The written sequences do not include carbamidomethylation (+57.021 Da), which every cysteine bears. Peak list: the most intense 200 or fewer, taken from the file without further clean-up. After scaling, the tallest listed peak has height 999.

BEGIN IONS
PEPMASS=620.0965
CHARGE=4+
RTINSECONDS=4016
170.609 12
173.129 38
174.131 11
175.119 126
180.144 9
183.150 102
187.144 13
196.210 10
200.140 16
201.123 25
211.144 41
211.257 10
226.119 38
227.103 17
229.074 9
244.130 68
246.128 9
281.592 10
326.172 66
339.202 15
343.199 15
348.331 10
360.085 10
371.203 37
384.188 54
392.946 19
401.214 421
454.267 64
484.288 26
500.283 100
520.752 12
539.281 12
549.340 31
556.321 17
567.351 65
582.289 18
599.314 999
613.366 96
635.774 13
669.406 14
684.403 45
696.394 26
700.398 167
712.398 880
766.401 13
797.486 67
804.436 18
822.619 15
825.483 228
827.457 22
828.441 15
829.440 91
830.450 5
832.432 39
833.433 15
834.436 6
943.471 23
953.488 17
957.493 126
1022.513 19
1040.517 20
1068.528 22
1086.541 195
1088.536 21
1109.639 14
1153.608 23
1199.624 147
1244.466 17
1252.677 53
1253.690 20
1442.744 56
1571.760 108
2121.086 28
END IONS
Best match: RVDLDIIPLDKLEQESLVPER
Reliability: 0.99
Competing matches: none
Modifications: none; Precursor mass error: +1.3 ppm; Matched intensity: 85%; Bond coverage: 15 of 20; Source protein: NDK domain-containing protein (G4V6P7); Location: 139-159; Observed mass: 2476.357 Da
Labelled peaks: 173.129 = internal SL-CO, 174.131 = internal SL-CO isotope, 175.119 = y1, 183.150 = internal IP-CO, 201.123 = internal SL, 211.144 = internal IP, 227.103 = internal PE, 244.130 = internal DK, 326.172 = internal PLD, 371.203 = b3, 384.188 = y3-NH3, 401.214 = y3, 454.267 = internal PLDK, 484.288 = b4, 500.283 = y4, 567.351 = internal PLDKL, 582.289 = b5-NH3, 599.314 = b5, 613.366 = y5, 684.403 = a6, 696.394 = internal PLDKLE, 700.398 = y6, 712.398 = b6, 797.486 = a7, 825.483 = b7, 829.440 = y7, 830.450 = y7 isotope, 957.493 = y8, 1068.528 = y9-H2O, 1086.541 = y9, 1199.624 = y10, 1442.744 = y12

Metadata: The sample was taken from Schistosoma mansoni. Sample details: material: esophageal fragment; time: adult, 45 days after mouse infection. Proteolysis was carried out with trypsin.